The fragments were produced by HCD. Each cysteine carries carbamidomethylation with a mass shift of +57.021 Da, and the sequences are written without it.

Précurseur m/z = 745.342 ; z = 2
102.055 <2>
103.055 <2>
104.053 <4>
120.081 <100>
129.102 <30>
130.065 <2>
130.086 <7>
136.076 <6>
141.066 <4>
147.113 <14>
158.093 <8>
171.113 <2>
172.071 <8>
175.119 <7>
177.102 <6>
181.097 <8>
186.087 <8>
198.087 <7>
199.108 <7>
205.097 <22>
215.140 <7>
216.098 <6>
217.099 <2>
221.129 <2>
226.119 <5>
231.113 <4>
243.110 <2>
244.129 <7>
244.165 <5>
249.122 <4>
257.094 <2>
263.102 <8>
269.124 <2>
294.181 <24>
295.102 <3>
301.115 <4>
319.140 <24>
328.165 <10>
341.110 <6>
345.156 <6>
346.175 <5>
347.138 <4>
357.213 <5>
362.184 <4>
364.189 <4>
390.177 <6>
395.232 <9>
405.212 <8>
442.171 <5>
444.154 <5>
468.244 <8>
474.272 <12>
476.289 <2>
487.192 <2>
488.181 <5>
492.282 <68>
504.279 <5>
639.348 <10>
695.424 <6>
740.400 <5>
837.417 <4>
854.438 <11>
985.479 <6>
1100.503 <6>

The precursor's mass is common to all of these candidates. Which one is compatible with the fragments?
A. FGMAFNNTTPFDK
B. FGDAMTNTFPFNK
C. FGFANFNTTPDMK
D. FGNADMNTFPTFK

Candidate D.

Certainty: confident, 99%
Assignments:
147.113,y1 +K
294.181,y2 +F
395.232,y3 +T
492.282,y4 +P
639.348,y5 +F
740.400,y6 +T
854.438,y7 +N
985.479,y8 +M
1100.503,y9 +D
205.097,b2 +FG
319.140,b3 +N
390.177,b4 +A
129.102,y1-H2O
130.086,y1-NH3
474.272,y4-H2O
837.417,y7-NH3
487.192,b5-H2O
488.181,b5-NH3
177.102,a2
362.184,a4
158.093,int. NA-CO
171.113,int. PT-CO
172.071,int. GN
181.097,int. PT-H2O
186.087,int. NA
198.087,int. NT-H2O
199.108,int. PT
216.098,int. NT
221.129,int. TF-CO
231.113,int. TF-H2O
243.110,int. GNA
249.122,int. TF
301.115,int. NAD
328.165,int. TFP-H2O
346.175,int. TFP
347.138,int. MNT
104.053,M immonium
120.081,F immonium